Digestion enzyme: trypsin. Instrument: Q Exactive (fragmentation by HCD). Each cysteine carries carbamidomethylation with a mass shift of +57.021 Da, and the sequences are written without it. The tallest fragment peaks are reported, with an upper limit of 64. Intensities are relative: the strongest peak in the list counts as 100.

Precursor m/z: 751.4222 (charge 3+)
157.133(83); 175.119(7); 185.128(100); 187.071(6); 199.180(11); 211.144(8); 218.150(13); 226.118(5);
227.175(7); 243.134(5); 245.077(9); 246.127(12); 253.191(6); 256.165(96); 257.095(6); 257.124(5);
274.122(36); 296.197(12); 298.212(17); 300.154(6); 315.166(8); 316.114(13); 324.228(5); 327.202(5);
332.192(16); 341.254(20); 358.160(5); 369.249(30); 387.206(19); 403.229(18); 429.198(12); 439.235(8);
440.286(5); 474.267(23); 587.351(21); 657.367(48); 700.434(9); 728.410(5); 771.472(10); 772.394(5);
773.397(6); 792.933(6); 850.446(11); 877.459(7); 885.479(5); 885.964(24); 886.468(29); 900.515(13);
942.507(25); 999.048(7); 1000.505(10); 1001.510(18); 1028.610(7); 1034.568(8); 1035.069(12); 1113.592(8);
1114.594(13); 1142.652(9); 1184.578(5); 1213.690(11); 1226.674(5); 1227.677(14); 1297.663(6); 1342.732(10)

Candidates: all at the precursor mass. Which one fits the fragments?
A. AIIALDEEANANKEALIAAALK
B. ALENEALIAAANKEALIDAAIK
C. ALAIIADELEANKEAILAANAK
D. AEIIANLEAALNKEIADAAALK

Answer: C
Matched b and y fragment ions: 6 for A, 2 for B, 22 for C and 0 for D.

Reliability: confident, 99%
Peaks accounted for: a2+ = 157.133, b2+ = 185.128, internal-AD = 187.071, internal-II-CO = 199.180, y2+ = 218.150, internal-II = 227.175, internal-EL = 243.134, internal-DE = 245.077, b3+ = 256.165, internal-AAN = 257.124, internal-LAI = 298.212, internal-IAD = 300.154, y3-NH3+ = 315.166, internal-ADE = 316.114, y3+ = 332.192, a4+ = 341.254, internal-DEL = 358.160, b4+ = 369.249, y4+ = 403.229, internal-IADE = 429.198, y5+ = 474.267, y6+ = 587.351, y7+ = 700.434, y14++ = 728.410, y8+ = 771.472, y15++ = 792.933, y16++ = 850.446, y17-NH3++ = 877.459, y17++ = 885.964, y17++ iso1 = 886.468, y9+ = 900.515, y18++ = 942.507, y19++ = 999.048, y10+ = 1028.610, y20++ = 1034.568, y20++ iso1 = 1035.069, y11+ = 1142.652, y12+ = 1213.690, y13+ = 1342.732